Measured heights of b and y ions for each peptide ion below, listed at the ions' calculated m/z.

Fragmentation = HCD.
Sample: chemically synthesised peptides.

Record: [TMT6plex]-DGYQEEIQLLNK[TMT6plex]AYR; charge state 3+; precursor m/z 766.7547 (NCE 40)
175.119	78	y_1
338.182	11	y_2
345.197	56	b_1
383.742	5	y_4^2
402.219	34	b_2
409.219	19	y_3
553.848	5	y_7^2
565.282	78	b_3
617.877	6	y_8^2
674.419	16	y_9^2
693.341	65	b_4
738.940	6	y_10^2
803.462	5	y_11^2
822.383	68	b_5
880.520	25	y_5
951.426	100	b_6
993.604	29	y_6
1062.573	18	b_14^2
1064.510	31	b_7
1106.688	23	y_7
1234.747	27	y_8
1305.652	7	b_9
1347.831	11	y_9

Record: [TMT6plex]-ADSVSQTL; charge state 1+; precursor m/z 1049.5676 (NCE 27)
301.207	19	b_1
361.208	1	y_3
416.234	73	b_2
503.266	37	b_3
602.335	100	b_4
689.367	50	b_5
749.368	1	y_7
817.425	75	b_6
918.473	65	b_7

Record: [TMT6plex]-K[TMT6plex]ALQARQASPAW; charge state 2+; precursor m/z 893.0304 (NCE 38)
205.097	29	y_1
276.134	43	y_2
373.187	82	y_3
460.219	23	y_4
563.877	72	b_6^2
587.428	100	b_1
627.906	29	b_7^2
658.465	41	b_2
663.424	30	b_8^2
706.941	57	b_9^2
755.467	21	b_10^2
771.549	30	b_3
790.985	47	b_11^2
815.416	18	y_7
886.453	22	y_8
899.608	38	b_4
970.645	21	b_5
1014.512	19	y_9
1126.746	11	b_6
1127.596	18	y_10
1198.633	52	y_11
1325.842	6	b_8
1412.874	8	b_9

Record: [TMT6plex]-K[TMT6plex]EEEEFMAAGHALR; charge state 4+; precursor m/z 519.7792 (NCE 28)
175.119	15	y_1
248.653	22	y_4^2
277.164	17	y_5^2
288.203	9	y_2
294.218	2	b_1^2
312.682	16	y_6^2
348.201	12	y_7^2
358.739	3	b_2^2
359.240	18	y_3
413.721	5	y_8^2
423.260	4	b_3^2
487.782	9	b_4^2
496.299	17	y_4
552.303	55	b_5^2
553.320	44	y_5
573.292	5	b_11^3
596.971	3	b_12^3
624.358	31	y_6
625.837	100	b_6^2
691.357	49	b_7^2
695.395	24	y_7
726.876	37	b_8^2
762.394	9	b_9^2
790.905	12	b_10^2
826.435	4	y_8

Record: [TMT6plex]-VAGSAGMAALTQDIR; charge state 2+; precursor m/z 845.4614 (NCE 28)
175.119	12	y_1
288.203	100	y_2
329.239	29	b_1
400.276	15	b_2
403.230	2	y_3
457.297	6	b_3
531.289	2	y_4
544.329	6	b_4
615.366	7	b_5
632.336	3	y_5
672.388	3	b_6
745.420	5	y_6
803.428	7	b_7
816.457	4	y_7
874.465	8	b_8
887.495	4	y_8
945.503	8	b_9
1018.535	2	y_9
1058.587	8	b_10
1075.556	8	y_10
1146.594	5	y_11
1159.634	4	b_11
1233.626	3	y_12
1287.693	2	b_12
1290.647	11	y_13
1361.684	21	y_14
1402.720	39	b_13
1515.804	2	b_14

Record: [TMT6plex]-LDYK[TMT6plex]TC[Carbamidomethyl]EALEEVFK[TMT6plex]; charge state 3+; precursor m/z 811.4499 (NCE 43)
343.254	34	b_1
376.276	84	y_1
458.281	100	b_2
489.805	13	b_4^2
523.344	75	y_2
540.329	7	b_5^2
620.344	17	b_6^2
621.345	23	b_3
622.413	30	y_3
684.865	64	b_7^2
720.384	51	b_8^2
751.455	26	y_4
776.926	22	b_9^2
841.447	30	b_10^2
880.498	19	y_5
905.969	15	b_11^2
955.503	5	b_12^2
978.602	6	b_4
988.034	5	y_12^2
993.582	8	y_6
1064.619	6	y_7
1353.692	4	y_9
1368.723	4	b_7

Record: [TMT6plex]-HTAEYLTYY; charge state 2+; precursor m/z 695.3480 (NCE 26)
182.081	11	y_1
334.682	22	b_4^2
345.145	61	y_2
367.229	6	b_1
416.214	100	b_5^2
446.192	8	y_3
468.277	6	b_2
472.756	39	b_6^2
523.279	53	b_7^2
539.314	14	b_3
604.811	8	b_8^2
668.357	75	b_4
831.420	100	b_5
944.504	89	b_6
1045.552	72	b_7
1208.615	3	b_8

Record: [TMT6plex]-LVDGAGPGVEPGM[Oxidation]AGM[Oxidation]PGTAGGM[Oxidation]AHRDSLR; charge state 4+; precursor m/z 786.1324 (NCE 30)
175.119	5	y_1
343.254	2	b_1
375.235	7	y_3
442.323	4	b_2
481.237	7	y_14^3
557.350	13	b_3
593.791	2	y_11^2
614.371	8	b_4
621.947	2	y_18^3
640.954	3	y_19^3
672.826	2	y_13^2
673.305	93	y_20^3
685.408	27	b_5
716.319	3	y_21^3
721.352	41	y_14^2
742.430	78	b_6
794.870	5	y_15^2
800.700	6	y_24^3
823.380	21	y_16^2
858.899	13	y_17^2
896.504	57	b_8
932.417	8	y_18^2
960.927	9	y_19^2
995.572	25	b_9
1009.454	100	y_20^2
1073.975	14	y_21^2
1124.615	72	b_10
1152.020	3	y_23^2

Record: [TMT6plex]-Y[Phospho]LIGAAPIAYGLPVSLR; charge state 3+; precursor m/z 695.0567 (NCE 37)
175.119	16	y_1
286.182	4	y_5^2
288.203	3	y_2
375.235	4	y_3
473.200	7	b_1
571.356	51	y_5
586.284	13	b_2
684.440	8	y_6
699.368	15	b_3
741.462	47	y_7
756.389	29	b_4
827.427	54	b_5
898.464	100	b_6
904.525	40	y_8
975.562	48	y_9
1088.646	6	y_10
1108.600	3	b_8
1185.699	12	y_11

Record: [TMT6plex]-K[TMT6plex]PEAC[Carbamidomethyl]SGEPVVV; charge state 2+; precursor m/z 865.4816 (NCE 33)
217.155	10	y_2
413.276	18	y_4
566.315	5	b_6^2
587.428	24	b_1
594.826	13	b_7^2
659.347	100	b_8^2
686.372	1	y_7
707.874	69	b_9^2
757.408	86	b_10^2
806.942	27	b_11^2
813.523	5	b_3
884.561	3	b_4
1044.591	2	b_5
1131.623	2	b_6
1143.535	1	y_11
1188.645	3	b_7
1317.687	27	b_8
1513.808	2	b_10

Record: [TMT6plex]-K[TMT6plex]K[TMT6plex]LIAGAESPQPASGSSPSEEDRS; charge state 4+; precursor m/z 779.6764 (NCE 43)
262.151	46	y_2
315.567	1	b_2^3
353.262	5	b_3^3
377.178	22	y_3
390.956	7	b_4^3
410.178	7	y_7^2
414.635	9	b_5^3
433.642	19	b_6^3
457.321	22	b_7^3
472.847	10	b_2^2
500.336	39	b_8^3
506.221	17	y_4
529.346	26	b_9^3
561.697	6	b_10^3
585.931	37	b_4^2
587.428	10	b_1
604.383	2	b_11^3
621.449	31	b_5^2
635.263	8	y_5
649.960	47	b_6^2
685.479	47	b_7^2
722.295	15	y_6
750.000	100	b_8^2
793.516	73	b_9^2
819.348	42	y_7
842.042	5	b_10^2
906.072	22	b_11^2
906.380	13	y_8
944.686	3	b_2
993.412	7	y_9
1050.433	21	y_10
1057.770	4	b_3
1137.465	33	y_11
1170.854	3	b_4
1208.503	10	y_12
1305.555	28	y_13
1369.950	2	b_7
1498.992	3	b_8

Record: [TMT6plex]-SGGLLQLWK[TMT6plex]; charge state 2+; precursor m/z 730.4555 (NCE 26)
317.202	29	b_1
374.224	11	b_2
376.276	100	y_1
431.245	13	b_3
544.329	50	b_4
562.355	98	y_2
657.413	70	b_5
675.439	65	y_3
785.472	74	b_6
803.498	70	y_4
898.556	93	b_7
916.582	44	y_5
1029.666	8	y_6
1084.635	54	b_8
1143.709	30	y_8

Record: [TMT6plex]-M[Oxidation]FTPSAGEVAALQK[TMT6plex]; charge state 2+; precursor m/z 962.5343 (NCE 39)
376.276	100	y_1
377.206	45	b_1
504.334	79	y_2
524.274	22	b_2
617.418	57	y_3
625.322	26	b_3
650.377	2	y_11^2
688.456	48	y_4
759.493	43	y_5
809.406	3	b_5
858.561	21	y_6
880.444	3	b_6
937.465	2	b_7
987.604	5	y_7
1044.625	17	y_8
1066.508	5	b_8
1115.662	9	y_9
1202.694	6	y_10
1299.747	43	y_11
1400.795	5	y_12
1547.863	2	y_13